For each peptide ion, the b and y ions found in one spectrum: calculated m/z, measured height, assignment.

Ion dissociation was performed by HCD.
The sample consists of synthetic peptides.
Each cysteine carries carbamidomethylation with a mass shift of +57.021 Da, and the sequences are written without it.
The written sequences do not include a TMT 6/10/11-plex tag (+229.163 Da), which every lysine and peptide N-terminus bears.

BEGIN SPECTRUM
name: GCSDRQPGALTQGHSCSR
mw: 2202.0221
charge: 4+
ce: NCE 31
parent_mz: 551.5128
mz|INTENSITY|ion
323.6399|27|y5^2
352.1507|18|y6^2
403.1949|27|b5^2
422.1816|18|y3
466.7038|9|y8^2
467.2241|18|b6^2
509.2137|82|y4
518.9233|18|y14^3
544.2612|18|b8^2
565.6125|18|b14^3
579.7798|91|b9^2
635.8015|18|y12^2
636.3218|100|b10^2
646.2726|27|y5
649.2813|27|b4
686.8456|55|b11^2
703.2940|82|y6
750.8749|36|b12^2
779.3857|91|b13^2
831.3526|27|y7
932.4003|18|y8
END SPECTRUM

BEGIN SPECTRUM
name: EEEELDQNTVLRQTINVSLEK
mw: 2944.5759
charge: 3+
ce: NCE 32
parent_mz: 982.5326
mz|INTENSITY|ion
359.2128|41|b1
376.2757|100|y1
488.2554|28|b2
505.3183|27|y2
617.2980|20|b3
618.4024|14|y3
705.4344|41|y4
708.9222|6|y10^2
746.3406|39|b4
765.4643|6|y11^2
804.5028|14|y5
814.9985|3|y12^2
843.4308|12|b12^2
859.4246|22|b5
907.4601|10|b13^2
918.5458|42|y6
922.5438|10|y14^2
957.9839|8|b14^2
974.4516|92|b6
986.5731|86|y15^2
1014.5260|11|b15^2
1031.6299|11|y7
1044.0865|9|y16^2
1071.5475|30|b16^2
1100.6285|20|y17^2
1102.5101|12|b7
1121.0817|13|b17^2
1132.6775|11|y8
1164.5977|17|b18^2
1165.1499|22|y18^2
1216.5531|10|b8
1221.1396|12|b19^2
1229.6711|15|y19^2
1260.7361|10|y9
1285.6610|22|b20^2
1294.1925|20|y20^2
1317.6008|12|b9
1416.6692|6|b10
END SPECTRUM

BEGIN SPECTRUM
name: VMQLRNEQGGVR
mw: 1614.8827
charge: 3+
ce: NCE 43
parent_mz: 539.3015
mz|INTENSITY|ion
175.1190|100|y1
274.1874|16|y2
329.2386|69|b1
331.2088|15|y3
388.2303|19|y4
429.2651|6|b5^2
460.2791|59|b2
486.2865|5|b6^2
516.2889|17|y5
550.8078|9|b7^2
588.3377|48|b3
643.3478|5|b9^2
644.3329|3|y11^2
645.3315|9|y6
671.8586|5|b10^2
701.4218|14|b4
759.3744|21|y7
915.4755|4|y8
END SPECTRUM

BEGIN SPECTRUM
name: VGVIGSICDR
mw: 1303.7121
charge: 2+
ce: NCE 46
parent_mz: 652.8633
mz|INTENSITY|ion
175.1190|100|y1
290.1459|12|y2
329.2386|25|b1
386.2601|54|b2
450.1765|6|y3
485.3285|56|b3
563.2606|4|y4
598.4125|15|b4
650.2927|3|y5
655.4340|28|b5
707.3141|10|y6
742.4661|18|b6
820.3982|6|y7
919.4666|1|y8
976.4880|9|y9
END SPECTRUM